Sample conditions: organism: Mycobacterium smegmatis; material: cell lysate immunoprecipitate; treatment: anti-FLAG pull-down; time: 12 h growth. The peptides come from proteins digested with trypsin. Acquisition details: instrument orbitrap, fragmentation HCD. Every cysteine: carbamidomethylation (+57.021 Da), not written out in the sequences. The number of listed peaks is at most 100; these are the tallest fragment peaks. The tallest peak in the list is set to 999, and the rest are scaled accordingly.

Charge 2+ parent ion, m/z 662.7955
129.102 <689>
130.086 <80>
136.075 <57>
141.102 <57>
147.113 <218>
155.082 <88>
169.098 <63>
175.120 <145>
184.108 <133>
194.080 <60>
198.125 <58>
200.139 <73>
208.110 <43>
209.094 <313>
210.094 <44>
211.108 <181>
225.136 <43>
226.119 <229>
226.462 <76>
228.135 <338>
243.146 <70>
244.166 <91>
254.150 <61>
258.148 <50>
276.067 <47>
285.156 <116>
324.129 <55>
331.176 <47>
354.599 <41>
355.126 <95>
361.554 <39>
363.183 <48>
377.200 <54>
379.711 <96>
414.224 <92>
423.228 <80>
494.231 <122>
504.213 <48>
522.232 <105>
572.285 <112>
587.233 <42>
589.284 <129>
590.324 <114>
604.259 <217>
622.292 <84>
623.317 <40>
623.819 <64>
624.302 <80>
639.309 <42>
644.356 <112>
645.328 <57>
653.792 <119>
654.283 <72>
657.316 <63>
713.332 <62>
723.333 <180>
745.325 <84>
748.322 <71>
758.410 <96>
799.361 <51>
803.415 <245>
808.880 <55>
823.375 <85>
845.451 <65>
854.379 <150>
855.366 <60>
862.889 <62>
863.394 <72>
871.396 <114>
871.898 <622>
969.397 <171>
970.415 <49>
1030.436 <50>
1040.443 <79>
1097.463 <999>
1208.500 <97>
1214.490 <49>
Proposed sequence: VQGADMTQMTDK
Probability correct: 99%
Competing matches: none close
Elemental formula: C52H89N15O21S2 | Monoisotopic mass: 1323.5799 Da | Error: -2.6 ppm | Bond coverage: 9 of 11
Peak labels: 1097.463 -> y10, 129.102 -> y1-H2O, 228.135 -> b2, 147.113 -> y1, 604.259 -> y11-H2O²⁺, 211.108 -> b2-NH3, 723.333 -> y6, 969.397 -> y8, 854.379 -> y7, 494.231 -> y4, 653.792 -> p-H2O²⁺, 285.156 -> b3, 1208.500 -> y11-NH3, 622.292 -> y5, 130.086 -> y1-NH3, 1040.443 -> y9, 200.139 -> a2, 654.283 -> p-NH3²⁺, 363.183 -> y3